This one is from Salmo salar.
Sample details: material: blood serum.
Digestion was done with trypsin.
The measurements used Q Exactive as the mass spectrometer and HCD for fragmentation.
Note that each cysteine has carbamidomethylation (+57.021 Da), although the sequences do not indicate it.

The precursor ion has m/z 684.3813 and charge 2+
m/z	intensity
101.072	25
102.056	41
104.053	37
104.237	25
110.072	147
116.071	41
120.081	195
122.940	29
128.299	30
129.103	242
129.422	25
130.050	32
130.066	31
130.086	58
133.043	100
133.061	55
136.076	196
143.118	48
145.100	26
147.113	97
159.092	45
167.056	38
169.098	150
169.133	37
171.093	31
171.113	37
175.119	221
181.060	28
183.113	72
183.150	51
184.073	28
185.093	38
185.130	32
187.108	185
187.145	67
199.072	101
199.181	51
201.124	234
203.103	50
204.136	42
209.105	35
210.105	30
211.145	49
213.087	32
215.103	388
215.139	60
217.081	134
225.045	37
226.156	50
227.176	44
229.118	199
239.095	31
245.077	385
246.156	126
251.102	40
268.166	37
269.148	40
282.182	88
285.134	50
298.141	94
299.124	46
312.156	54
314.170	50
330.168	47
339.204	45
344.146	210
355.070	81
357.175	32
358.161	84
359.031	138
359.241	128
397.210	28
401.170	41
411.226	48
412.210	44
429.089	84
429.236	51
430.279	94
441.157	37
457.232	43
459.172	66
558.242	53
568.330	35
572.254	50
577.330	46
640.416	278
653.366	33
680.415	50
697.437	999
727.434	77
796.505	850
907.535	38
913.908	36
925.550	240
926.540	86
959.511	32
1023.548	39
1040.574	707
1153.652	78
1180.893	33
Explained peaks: [(175.12, "y1 +R"), (246.16, "y2 +A"), (359.24, "y3 +L"), (430.28, "y4 +A"), (640.42, "y6 +PL"), (697.44, "y7 +G"), (796.51, "y8 +V"), (925.55, "y9 +E"), (1040.57, "y10 +N(+0.98)"), (1153.65, "y11 +I"), (577.33, "y11 2+"), (215.10, "b2 +VD"), (572.25, "b5 +IN(+0.98)E"), (680.42, "y7-NH3"), (907.54, "y9-H2O"), (1023.55, "y10-NH3"), (568.33, "y11-H2O 2+"), (187.11, "a2"), (183.15, "int. PL-CO"), (185.13, "int. LA"), (201.12, "int. DI-CO"), (211.15, "int. PL"), (217.08, "int. N(+0.98)E-CO"), (229.12, "int. DI"), (245.08, "int. N(+0.98)E"), (268.17, "int. GPL"), (282.18, "int. PLA"), (339.20, "int. GPLA"), (344.15, "int. DIN(+0.98)"), (358.16, "int. IN(+0.98)E"), (401.17, "int. N(+0.98)EVG"), (457.23, "int. IN(+0.98)EV"), (102.06, "imm. E")]
Sequence: VDIN(+0.98)EVGPLALAR, 99%
Chemical formula: C60H102N16O20
Theoretical neutral mass: 1366.7456 Da
Explained intensity: 61%
Cleavages seen: 10 of 12
Measured neutral mass: 1366.748 Da